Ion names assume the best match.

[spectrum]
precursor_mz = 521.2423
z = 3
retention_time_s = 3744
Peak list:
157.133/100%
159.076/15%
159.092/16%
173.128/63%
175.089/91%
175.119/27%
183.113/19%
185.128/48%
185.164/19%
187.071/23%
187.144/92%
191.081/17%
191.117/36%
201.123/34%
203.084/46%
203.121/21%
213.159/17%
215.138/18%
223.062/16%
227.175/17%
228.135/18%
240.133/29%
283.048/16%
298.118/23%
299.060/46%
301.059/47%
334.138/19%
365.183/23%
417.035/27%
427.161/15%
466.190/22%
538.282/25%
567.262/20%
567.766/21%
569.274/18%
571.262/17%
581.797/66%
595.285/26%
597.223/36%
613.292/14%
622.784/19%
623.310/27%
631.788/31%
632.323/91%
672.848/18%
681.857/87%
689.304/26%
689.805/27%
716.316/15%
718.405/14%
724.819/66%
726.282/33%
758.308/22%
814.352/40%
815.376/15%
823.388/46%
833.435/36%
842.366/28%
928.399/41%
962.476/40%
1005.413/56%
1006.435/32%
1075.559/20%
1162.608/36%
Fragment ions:
- 365.183: y2
- 613.292: y4
- 842.366: y6
- 1005.413: y7
- 567.262: y8²⁺
- 631.788: y9²⁺
- 689.304: y10²⁺
- 724.819: y11²⁺
- 185.128: b2
- 595.285: y4-H2O
- 622.784: y9-H2O²⁺
- 716.316: y11-NH3²⁺
- 157.133: a2
- 159.092: immonium W
- 567.766: y8²⁺ 13C
- 689.805: y10²⁺ 13C
Candidate peptides: {"IADEKYNDTFW[+31.9898]K": 0.90}
Mods: dioxidation on W11
Chemical formula: C71H100N16O24
Calculated mass: 1560.7096 Da
Precursor error: -2.9 ppm
Bond coverage: 8 of 11
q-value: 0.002
Order taken from the database: N7-D8, T9-F10, W11-K12

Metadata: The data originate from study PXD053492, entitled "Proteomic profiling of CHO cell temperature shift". Sample source (organism): Cricetulus griseus. Recorded for this sample: strain: CHO-K1 (monoclonal antibody producing); material: cells; medium: SFM-II; treatment: temperature shift to 31 °C. Proteolysis was carried out with trypsin. The peptide ions were fragmented by HCD; the mass spectrometer was Orbitrap Eclipse.